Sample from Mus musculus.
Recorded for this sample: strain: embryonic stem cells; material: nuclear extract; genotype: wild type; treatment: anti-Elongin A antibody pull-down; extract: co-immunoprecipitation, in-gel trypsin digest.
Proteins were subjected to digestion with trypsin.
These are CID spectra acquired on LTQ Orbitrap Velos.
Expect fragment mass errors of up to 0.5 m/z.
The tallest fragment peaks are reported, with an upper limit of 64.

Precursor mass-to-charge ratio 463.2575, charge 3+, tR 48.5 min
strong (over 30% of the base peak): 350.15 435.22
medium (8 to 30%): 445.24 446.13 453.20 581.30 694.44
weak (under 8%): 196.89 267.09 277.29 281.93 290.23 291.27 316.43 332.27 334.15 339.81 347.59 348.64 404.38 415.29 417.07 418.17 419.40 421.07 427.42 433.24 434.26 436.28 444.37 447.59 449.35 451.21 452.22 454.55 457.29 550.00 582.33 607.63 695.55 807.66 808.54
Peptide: VPEPISALPPDPR
Confidence: good
Modified residues: none
Formula: C63H102N16O19
Bond coverage: 2 of 12
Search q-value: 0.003
Observed mass: 1386.751 Da
Order not fixed by the main ion series: V1-L8, P10-R13
Fragment matches:
y5²⁺	291.27
b8²⁺	404.38
b9²⁺	453.20
b11-H2O²⁺	550.00
y5	581.30
y5+i	582.33
y6 or b7	694.44
b8	807.66
b8+i	808.54